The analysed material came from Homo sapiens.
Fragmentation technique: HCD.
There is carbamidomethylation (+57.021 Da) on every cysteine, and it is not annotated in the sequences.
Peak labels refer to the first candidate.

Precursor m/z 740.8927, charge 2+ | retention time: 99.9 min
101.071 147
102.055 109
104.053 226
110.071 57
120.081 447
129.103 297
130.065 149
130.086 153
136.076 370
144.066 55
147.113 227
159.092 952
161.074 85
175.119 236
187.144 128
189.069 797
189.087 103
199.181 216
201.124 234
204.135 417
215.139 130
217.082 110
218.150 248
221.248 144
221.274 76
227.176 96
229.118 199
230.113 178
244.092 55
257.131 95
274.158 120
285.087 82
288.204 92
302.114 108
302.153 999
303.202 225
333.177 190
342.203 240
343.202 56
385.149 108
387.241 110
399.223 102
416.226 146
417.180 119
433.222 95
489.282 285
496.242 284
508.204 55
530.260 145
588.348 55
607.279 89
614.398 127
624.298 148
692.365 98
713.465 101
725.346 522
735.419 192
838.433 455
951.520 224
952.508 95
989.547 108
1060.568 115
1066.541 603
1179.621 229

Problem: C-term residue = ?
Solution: It is lysine (K).

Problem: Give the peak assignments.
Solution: 147.11 y_1 +K, 218.15 y_2 +A, 333.18 y_3 +D, 496.24 y_4 +Y, 624.30 y_5 +Q, 725.35 y_6 +T, 838.43 y_7 +L, 951.52 y_8 +I, 1066.54 y_9 +D, 1179.62 y_10 +I, 189.07 b_2 +MG, 302.15 b_3 +L, 530.26 b_5 +ID, 129.10 y_1-H2O, 130.09 y_1-NH3, 201.12 y_2-NH3, 161.07 a_2, 274.16 a_3, 187.14 internal LT-CO, 199.18 internal LI-CO, 215.14 internal LT, 227.18 internal LI, 229.12 internal ID, 230.11 internal TQ, 342.20 internal LID, 399.22 internal GLID, 508.20 internal TQYD, 101.07 Imm-Q, 104.05 Imm-M, 136.08 Imm-Y

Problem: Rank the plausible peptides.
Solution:
1) MGLIDILTQYDAK: 99%

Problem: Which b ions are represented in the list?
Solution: b2, b3 and b5.

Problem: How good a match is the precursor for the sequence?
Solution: The m/z should be 740.8894 in theory, so the error is +4.4 ppm.

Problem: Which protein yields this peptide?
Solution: Phosphatidylinositol 5-phosphate 4-kinase type-2 gamma (PIP4K2C, Q8TBX8), residues 370 to 382.